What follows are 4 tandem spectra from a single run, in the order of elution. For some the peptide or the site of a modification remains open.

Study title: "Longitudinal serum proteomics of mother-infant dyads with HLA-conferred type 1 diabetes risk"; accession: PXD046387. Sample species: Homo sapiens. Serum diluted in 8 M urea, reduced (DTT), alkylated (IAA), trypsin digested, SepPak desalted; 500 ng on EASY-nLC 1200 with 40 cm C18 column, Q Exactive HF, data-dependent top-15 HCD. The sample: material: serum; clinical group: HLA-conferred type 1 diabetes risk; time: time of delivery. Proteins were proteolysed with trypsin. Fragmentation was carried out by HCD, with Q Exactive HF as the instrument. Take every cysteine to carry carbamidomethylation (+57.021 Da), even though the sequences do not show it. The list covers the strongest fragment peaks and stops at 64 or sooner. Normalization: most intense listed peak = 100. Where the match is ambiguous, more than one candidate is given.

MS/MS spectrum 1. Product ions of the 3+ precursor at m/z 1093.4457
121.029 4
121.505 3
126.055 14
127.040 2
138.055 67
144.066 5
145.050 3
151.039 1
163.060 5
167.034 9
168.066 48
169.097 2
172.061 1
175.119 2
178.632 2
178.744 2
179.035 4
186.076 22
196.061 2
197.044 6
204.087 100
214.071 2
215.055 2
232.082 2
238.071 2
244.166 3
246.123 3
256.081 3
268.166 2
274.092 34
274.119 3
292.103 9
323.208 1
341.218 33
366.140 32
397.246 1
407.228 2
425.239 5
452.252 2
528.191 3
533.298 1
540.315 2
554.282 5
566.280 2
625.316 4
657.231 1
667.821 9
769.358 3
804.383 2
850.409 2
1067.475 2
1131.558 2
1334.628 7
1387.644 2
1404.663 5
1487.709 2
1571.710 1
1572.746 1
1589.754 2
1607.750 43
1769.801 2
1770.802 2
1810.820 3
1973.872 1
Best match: SWPAVGN[Glycan:HexNAc3Hex6NeuAc1]CSSALR selected as M+1
Estimated probability: 90%
Bonds covered: 3 of 12 | Protein: Hemopexin (HPX, P02790)
Marked peaks:
ox HexNAc fragment	138.055
ox HexNAc fragment	144.066
ox HexNAc-2H2O	168.066
int. PA	169.097
y1	175.119
ox HexNAc-H2O	186.076
ox HexNAc	204.087
a2	246.123
int. PAV	268.166
ox NeuAc-H2O	274.092
b2	274.119
ox NeuAc	292.103
ox HexHexNAc	366.140
ox Hex2HexNAc	528.191
y5	533.298
y11²⁺	566.280
ox HexHexNAcNeuAc	657.231
Y1²⁺	804.383
y11	1131.558
Y0	1404.663
Y1	1607.750
Y2	1810.820

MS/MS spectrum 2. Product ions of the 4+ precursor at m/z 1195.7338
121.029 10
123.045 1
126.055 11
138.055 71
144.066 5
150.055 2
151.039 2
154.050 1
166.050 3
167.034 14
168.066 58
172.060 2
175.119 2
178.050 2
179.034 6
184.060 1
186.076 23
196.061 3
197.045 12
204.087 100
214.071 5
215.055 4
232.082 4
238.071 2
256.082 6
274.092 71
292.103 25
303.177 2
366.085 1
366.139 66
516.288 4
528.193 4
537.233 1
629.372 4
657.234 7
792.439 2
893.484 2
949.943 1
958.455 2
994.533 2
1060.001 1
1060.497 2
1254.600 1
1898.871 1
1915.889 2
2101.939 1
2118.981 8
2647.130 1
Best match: QDQCIYNTTYLNVQR carrying about 2864 Da of N-glycan of unsettled composition
Estimated probability: 90%
Marked peaks:
ox HexNAc fragment	138.055
ox HexNAc fragment	144.066
ox HexNAc-2H2O	168.066
y1	175.119
ox HexNAc-H2O	186.076
ox HexNAc	204.087
y2	303.177
ox HexHexNAc	366.139
y4	516.288
ox Hex2HexNAc	528.193
y5	629.372
y6	792.439
y7	893.484
Y0²⁺	958.455
y8	994.533
y10-NH3	1254.600
Y0	1915.889
Y1	2118.981

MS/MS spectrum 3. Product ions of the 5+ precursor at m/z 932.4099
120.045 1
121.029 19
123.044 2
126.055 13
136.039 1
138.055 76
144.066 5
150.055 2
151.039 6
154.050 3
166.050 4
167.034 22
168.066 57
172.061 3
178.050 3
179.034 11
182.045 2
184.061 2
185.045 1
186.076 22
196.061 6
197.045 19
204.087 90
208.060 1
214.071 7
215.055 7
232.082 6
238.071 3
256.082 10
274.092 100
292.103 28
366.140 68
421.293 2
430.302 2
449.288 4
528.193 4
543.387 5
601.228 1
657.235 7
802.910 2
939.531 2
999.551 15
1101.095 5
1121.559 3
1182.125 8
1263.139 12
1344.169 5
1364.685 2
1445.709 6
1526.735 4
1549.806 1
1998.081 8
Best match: VVLHPN[Glycan:HexNAc5Hex6NeuAc3]YSQVDIGLIK selected as M+2
Estimated probability: 90%
Bonds covered: 3 of 15 | Protein: Haptoglobin (HP, P00738)
Marked peaks:
ox HexNAc fragment	138.055
ox HexNAc fragment	144.066
ox HexNAc-2H2O	168.066
ox HexNAc-H2O	186.076
ox HexNAc	204.087
ox NeuAc-H2O	274.092
ox NeuAc	292.103
ox HexHexNAc	366.140
a4	421.293
y4	430.302
b4	449.288
ox Hex2HexNAc	528.193
y5	543.387
ox HexHexNAcNeuAc	657.235
Y1²⁺	999.551
Y2²⁺	1101.095
Y3²⁺	1182.125
Y4²⁺	1263.139
Y5²⁺	1344.169
Y1	1998.081

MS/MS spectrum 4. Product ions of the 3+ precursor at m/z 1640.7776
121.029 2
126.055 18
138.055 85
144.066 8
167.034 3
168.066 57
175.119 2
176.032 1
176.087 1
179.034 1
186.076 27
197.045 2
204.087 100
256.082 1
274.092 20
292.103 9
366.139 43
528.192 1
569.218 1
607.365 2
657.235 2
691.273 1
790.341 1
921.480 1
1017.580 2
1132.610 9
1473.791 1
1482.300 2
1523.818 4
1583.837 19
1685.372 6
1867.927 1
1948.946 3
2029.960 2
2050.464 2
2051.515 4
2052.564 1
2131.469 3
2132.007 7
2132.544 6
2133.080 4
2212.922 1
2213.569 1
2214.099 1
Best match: not identified